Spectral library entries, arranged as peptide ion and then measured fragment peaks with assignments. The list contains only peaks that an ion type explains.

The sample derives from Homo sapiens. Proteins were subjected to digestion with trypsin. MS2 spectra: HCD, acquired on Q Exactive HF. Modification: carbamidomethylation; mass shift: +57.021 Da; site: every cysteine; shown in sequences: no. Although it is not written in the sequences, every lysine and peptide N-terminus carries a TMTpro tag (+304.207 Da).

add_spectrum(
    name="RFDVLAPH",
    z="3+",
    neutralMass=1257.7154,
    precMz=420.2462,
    Mz=[110.072, 112.087, 120.081, 138.067, 156.077, 169.098, 231.162, 235.119, 253.130, 263.103, 305.215, 324.167, 362.209, 411.743, 437.249, 468.286, 503.804, 591.358, 706.385, 723.412, 805.455, 822.481, 935.567],
    I=[64.2, 2.2, 10.4, 2.5, 94.9, 2.1, 4.8, 51.0, 49.6, 2.2, 2.4, 5.0, 100.0, 42.5, 2.0, 70.4, 62.6, 2.4, 12.3, 6.1, 5.4, 6.9, 7.4],
    assignment=["Imm-H", "Imm-R-NH3", "Imm-F", "y1-H2O", "y1", "internal AP", "b1²⁺", "y2-H2O", "y2", "internal FD", "tag ion", "y3", "b3²⁺", "b4²⁺", "y4", "b5²⁺", "b6²⁺", "b2-NH3", "b3-NH3", "b3", "b4-NH3", "b4", "b5"]
)
Confidence: 99%